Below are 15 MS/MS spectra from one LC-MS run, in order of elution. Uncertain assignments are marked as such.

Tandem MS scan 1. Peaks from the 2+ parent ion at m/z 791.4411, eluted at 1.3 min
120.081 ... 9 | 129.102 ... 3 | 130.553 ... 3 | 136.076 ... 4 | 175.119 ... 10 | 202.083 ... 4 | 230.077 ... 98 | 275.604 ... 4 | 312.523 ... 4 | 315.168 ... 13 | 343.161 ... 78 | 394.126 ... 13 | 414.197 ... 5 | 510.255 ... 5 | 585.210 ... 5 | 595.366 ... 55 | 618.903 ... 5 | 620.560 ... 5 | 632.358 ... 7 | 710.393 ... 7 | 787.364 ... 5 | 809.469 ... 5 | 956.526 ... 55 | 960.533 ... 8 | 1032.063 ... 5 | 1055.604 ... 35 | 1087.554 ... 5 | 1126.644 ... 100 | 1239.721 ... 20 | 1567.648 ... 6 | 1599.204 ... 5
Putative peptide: DNLIAVFVDHGLLR, confident, 99%
Peaks accounted for:
- imm F, 120.081
- y1, 175.119
- a2, 202.083
- b2, 230.077
- a3, 315.168
- b3, 343.161
- b5-NH3, 510.255
- y5, 595.366
- y6, 710.393
- y7, 809.469
- y8, 956.526
- y9, 1055.604
- y10, 1126.644
- y11, 1239.721

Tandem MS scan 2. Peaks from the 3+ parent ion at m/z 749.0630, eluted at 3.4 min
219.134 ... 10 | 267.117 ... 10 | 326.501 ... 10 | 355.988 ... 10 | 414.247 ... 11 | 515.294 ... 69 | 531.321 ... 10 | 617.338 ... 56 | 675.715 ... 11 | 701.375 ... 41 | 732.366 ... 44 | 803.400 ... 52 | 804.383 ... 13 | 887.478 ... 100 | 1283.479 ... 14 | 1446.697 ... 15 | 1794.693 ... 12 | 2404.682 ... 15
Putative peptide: LPSKEELMGM(ox)LLSVWTAPAR, unlikely, 30%; or LPSKEELM(ox)GMLLSVWTAPAR, unlikely, 25%
Peaks accounted for (first sequence):
- y4, 414.247
- y5, 515.294
- y6, 701.375
- y8, 887.478

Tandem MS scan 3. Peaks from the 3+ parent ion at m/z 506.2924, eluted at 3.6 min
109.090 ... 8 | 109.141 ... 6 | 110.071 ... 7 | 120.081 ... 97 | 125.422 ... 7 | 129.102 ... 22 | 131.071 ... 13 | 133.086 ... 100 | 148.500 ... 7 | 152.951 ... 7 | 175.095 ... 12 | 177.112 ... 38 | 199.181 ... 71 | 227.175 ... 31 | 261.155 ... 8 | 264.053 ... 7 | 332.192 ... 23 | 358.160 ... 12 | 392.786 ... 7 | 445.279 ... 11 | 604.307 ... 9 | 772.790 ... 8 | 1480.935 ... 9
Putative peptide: LILIDEFEVLANK, probable, 90%
Peaks accounted for:
- imm F, 120.081
- y1-H2O, 129.102
- a2, 199.181
- b2, 227.175
- y2, 261.155
- y3, 332.192
- IDE internal, 358.160
- y4, 445.279

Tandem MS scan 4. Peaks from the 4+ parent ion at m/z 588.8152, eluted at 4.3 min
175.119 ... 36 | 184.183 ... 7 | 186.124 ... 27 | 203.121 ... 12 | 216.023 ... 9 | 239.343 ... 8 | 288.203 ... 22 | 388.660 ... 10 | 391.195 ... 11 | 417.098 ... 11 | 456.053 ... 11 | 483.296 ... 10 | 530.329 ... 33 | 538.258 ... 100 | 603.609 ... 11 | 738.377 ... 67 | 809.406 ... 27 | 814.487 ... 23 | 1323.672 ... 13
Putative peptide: GKTELIHYIKSC(cam)LASLFTDR, probable, 90%
Peaks accounted for:
- y1, 175.119
- b2, 186.124
- y3, 391.195
- y4, 538.258
- y6, 738.377
- y7, 809.406

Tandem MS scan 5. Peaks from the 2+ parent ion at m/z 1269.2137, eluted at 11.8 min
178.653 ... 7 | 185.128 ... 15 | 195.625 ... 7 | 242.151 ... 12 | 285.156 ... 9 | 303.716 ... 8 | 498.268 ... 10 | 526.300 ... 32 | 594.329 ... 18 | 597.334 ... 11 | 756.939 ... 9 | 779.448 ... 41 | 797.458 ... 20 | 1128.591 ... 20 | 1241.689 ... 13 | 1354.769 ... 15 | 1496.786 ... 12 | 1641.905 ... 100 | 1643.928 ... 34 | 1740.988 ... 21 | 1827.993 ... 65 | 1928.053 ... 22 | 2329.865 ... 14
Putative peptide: IALQNAVSVSSLLLTTEATVHEIK, probable, 90%
Peaks accounted for:
- b2, 185.128
- LQ internal, 242.151
- NAV internal, 285.156
- y4, 526.300
- b6-NH3, 594.329
- b8-H2O, 779.448
- b8, 797.458
- y10, 1128.591
- y11, 1241.689
- y12, 1354.769
- y15, 1641.905
- b17, 1740.988
- y17, 1827.993

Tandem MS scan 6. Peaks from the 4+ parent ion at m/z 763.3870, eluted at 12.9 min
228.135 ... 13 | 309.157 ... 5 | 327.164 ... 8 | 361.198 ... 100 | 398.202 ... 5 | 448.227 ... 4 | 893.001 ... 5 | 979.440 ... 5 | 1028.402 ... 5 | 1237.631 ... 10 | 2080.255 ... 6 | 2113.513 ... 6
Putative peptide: NIPTQAGLGGGSADAGGLLYHLNHIFDWR, possible, 60%
Peaks accounted for:
- b2, 228.135
- PTQ-H2O internal, 309.157
- PTQ internal, 327.164
- y2, 361.198
- PTQA internal, 398.202
- y9, 1237.631

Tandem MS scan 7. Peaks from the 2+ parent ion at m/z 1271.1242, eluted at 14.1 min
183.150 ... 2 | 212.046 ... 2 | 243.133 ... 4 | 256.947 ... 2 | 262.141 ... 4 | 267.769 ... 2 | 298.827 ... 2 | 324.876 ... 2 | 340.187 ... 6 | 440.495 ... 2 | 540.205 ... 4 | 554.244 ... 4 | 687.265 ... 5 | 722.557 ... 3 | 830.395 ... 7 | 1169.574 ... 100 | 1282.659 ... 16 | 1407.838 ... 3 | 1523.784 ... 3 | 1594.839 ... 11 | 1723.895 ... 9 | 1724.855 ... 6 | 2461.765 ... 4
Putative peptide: ENEQGFLEAQIIPIEYLEYDK, probable, 90%
Peaks accounted for:
- LE internal, 243.133
- y2, 262.141
- PIE internal, 340.187
- b5-H2O, 540.205
- y4, 554.244
- y6, 830.395
- y9, 1169.574
- y10, 1282.659
- y13, 1594.839
- y14, 1723.895

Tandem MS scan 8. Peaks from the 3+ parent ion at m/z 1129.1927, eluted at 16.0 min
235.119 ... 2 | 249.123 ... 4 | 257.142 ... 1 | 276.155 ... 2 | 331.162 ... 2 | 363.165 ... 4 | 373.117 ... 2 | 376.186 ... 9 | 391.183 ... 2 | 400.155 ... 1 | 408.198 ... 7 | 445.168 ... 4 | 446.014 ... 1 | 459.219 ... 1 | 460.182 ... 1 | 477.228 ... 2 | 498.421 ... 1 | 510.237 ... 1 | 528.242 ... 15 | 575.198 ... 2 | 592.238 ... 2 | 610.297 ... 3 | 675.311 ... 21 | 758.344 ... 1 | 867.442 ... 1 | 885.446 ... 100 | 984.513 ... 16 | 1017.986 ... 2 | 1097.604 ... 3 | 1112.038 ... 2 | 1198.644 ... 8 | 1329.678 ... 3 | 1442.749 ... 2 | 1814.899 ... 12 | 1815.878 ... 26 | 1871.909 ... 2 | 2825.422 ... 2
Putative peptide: DIFTNNDC(cam)AIGNVHPC(cam)DIMTLVPIFHDEK, probable, 90%
Peaks accounted for:
- HP internal, 235.119
- FT internal, 249.123
- y2, 276.155
- FTN internal, 363.165
- PC(cam)D internal, 373.117
- b3, 376.186
- y3, 391.183
- GNVH internal, 408.198
- TNND internal, 445.168
- b4-H2O, 459.219
- b4, 477.228
- y4, 528.242
- PIFHD internal, 610.297
- y5, 675.311
- y7-H2O, 867.442
- y7, 885.446
- y8, 984.513
- y9, 1097.604
- y10, 1198.644
- y11, 1329.678

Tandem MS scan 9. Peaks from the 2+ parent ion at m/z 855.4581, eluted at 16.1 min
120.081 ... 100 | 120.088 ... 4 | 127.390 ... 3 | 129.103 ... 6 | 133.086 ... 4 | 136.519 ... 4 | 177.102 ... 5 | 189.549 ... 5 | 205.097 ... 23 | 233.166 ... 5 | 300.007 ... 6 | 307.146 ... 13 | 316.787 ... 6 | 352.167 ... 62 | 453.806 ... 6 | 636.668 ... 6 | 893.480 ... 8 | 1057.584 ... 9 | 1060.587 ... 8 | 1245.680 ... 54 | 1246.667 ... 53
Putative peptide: GFFIPPSALFC(cam)NVLK, probable, 90%
Peaks accounted for:
- imm F, 120.081
- y1-H2O, 129.103
- a2, 177.102
- b2, 205.097
- b3, 352.167
- y7, 893.480
- y11, 1245.680

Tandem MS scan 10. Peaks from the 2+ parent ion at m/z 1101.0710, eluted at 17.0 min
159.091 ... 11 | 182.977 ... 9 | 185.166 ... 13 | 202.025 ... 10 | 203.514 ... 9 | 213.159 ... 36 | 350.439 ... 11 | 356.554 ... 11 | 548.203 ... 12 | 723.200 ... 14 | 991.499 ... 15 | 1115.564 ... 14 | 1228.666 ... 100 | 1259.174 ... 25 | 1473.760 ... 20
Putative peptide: VLITDWNMPEMNGLDLVIK, possible, 60%
Peaks accounted for:
- imm W, 159.091
- a2, 185.166
- b2, 213.159
- y11, 1228.666
- y13, 1473.760

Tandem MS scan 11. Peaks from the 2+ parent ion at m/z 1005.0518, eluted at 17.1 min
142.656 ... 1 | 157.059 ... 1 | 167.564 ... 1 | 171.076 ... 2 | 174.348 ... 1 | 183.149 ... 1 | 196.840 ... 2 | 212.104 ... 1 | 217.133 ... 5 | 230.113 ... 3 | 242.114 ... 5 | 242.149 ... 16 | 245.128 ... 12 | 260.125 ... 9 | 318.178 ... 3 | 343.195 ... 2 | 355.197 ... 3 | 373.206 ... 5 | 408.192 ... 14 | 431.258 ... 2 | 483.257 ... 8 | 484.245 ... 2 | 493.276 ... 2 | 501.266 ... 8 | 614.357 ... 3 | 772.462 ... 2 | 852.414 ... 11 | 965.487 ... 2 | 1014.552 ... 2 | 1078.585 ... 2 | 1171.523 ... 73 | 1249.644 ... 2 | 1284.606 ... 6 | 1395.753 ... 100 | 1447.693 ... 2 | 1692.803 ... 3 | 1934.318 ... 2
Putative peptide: LQTSAIPLSYYLDILGNK, probable, 90%
Peaks accounted for:
- QT-H2O internal, 212.104
- QT internal, 230.113
- TSA-H2O internal, 242.114
- b2, 242.149
- TSA internal, 260.125
- y3, 318.178
- b3, 343.195
- TSAI internal, 373.206
- y4, 431.258
- b5-H2O, 483.257
- b5-NH3, 484.245
- b5, 501.266
- b6, 614.357
- y7, 772.462
- y12, 1395.753

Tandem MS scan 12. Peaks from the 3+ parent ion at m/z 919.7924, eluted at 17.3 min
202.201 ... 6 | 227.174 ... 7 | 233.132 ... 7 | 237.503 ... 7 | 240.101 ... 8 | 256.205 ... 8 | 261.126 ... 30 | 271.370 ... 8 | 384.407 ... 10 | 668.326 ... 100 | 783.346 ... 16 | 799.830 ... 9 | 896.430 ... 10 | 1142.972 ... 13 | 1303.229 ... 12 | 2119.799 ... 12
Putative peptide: M(ox)LSSLSSQIAQISNSLNALDPSSYSK, possible, 60%
Peaks accounted for:
- a2, 233.132
- b2, 261.126
- y6, 668.326
- y7, 783.346
- y8, 896.430

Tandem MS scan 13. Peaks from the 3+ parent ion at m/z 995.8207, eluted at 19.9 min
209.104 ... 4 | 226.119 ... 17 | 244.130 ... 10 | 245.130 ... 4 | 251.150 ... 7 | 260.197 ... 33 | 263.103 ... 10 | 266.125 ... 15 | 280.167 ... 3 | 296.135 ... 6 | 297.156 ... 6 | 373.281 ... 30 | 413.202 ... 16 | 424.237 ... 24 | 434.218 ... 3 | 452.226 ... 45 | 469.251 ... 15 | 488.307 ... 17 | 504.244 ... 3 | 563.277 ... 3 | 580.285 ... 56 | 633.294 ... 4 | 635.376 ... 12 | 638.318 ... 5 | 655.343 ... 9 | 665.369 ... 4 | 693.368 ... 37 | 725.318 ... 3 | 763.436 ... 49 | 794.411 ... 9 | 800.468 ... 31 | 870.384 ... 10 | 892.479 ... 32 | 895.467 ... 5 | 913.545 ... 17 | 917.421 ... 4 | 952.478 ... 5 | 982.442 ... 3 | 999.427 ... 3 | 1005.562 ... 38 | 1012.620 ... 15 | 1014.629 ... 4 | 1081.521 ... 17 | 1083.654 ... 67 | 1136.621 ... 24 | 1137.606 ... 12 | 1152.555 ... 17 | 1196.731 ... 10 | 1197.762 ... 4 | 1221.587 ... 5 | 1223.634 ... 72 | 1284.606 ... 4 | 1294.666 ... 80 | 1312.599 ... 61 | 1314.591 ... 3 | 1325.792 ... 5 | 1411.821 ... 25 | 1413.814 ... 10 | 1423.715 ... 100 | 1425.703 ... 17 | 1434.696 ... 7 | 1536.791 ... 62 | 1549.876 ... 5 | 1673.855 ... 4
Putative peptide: GVSAHQITTGEAC(cam)HLEASMIEGAFDLLK, confident, 99%
Peaks accounted for:
- AH internal, 209.104
- b3-H2O, 226.119
- b3, 244.130
- MI internal, 245.130
- HL internal, 251.150
- y2, 260.197
- FD internal, 263.103
- HQ internal, 266.125
- SAH internal, 296.135
- b4-H2O, 297.156
- y3, 373.281
- b5-H2O, 434.218
- b5, 452.226
- y4, 488.307
- b6, 580.285
- y5, 635.376
- a7, 665.369
- b7, 693.368
- y7, 763.436
- b8, 794.411
- y8, 892.479
- b9, 895.467
- b10, 952.478
- b19-NH3^2+, 982.442
- y9, 1005.562
- b11, 1081.521
- b12, 1152.555
- y11, 1223.634
- a13, 1284.606
- y12, 1294.666
- b13, 1312.599
- y13, 1423.715
- y14, 1536.791
- y15, 1673.855
Probably mixed in: SPLDNKPFEEYLHSQIAVIGENILVR, charge 3, m/z 994.53; its peaks: b4 413.202, b6 655.343, y7 800.468, y8 913.545, y9 1012.620, y10 1083.654, y11 1196.731, y13 1411.821

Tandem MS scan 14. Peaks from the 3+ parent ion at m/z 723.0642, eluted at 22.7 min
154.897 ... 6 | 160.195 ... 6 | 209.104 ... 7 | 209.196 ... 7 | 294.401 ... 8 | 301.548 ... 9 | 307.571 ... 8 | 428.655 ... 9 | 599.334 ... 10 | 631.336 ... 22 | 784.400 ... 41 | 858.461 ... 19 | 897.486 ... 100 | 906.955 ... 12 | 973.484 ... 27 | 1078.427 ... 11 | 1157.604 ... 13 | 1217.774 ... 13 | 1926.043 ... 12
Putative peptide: AHILEGYLIALDNIDEIVR, probable, 90%
Peaks accounted for:
- b2, 209.104
- y5, 631.336
- b7, 784.400
- y7, 858.461
- b8, 897.486
- y8, 973.484
- y10, 1157.604

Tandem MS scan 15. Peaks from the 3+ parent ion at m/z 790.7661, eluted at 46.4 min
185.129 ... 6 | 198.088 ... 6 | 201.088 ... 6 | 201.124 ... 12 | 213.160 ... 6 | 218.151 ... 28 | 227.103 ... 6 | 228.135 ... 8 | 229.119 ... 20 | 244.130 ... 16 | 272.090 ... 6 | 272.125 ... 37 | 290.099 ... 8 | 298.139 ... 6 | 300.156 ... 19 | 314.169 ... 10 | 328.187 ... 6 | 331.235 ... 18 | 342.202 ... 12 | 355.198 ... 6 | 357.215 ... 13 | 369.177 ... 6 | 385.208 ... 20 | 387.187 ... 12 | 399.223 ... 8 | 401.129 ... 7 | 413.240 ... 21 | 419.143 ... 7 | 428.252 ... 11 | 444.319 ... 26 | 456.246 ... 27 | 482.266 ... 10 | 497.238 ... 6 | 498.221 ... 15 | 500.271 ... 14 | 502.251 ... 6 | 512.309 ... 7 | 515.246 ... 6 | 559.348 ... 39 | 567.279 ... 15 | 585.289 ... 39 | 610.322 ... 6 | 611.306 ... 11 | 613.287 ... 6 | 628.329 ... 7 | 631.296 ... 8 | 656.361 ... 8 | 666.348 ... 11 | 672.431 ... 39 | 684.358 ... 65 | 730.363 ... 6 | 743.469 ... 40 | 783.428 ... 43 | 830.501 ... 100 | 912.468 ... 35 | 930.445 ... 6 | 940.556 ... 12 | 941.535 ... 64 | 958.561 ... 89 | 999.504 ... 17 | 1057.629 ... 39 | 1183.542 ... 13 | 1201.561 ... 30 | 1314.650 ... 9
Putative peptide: NGVLAEVVESSDLVQSAIDLIAK, probable, 90%
Peaks accounted for:
- LA internal, 185.129
- AE internal, 201.088
- y2-NH3, 201.124
- VL internal, 213.160
- y2, 218.151
- VQ internal, 228.135
- EV internal, 229.119
- SSD-H2O internal, 272.090
- SSD internal, 290.099
- AEV internal, 300.156
- EVV internal, 328.187
- y3, 331.235
- IDL internal, 342.202
- SAID internal, 387.187
- AEVV internal, 399.223
- VLAE internal, 413.240
- ESSD internal, 419.143
- LVQS internal, 428.252
- y4, 444.319
- DLVQ internal, 456.246
- y5, 559.348
- b6-NH3, 567.279
- b7-NH3, 666.348
- y6, 672.431
- y7, 743.469
- y8, 830.501
- y9-H2O, 940.556
- y9-NH3, 941.535
- y9, 958.561
- y10, 1057.629
- b12-NH3, 1183.542

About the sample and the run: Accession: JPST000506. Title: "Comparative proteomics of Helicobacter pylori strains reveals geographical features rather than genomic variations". Experimental condition: organism: Helicobacter pylori. Proteins were digested with trypsin.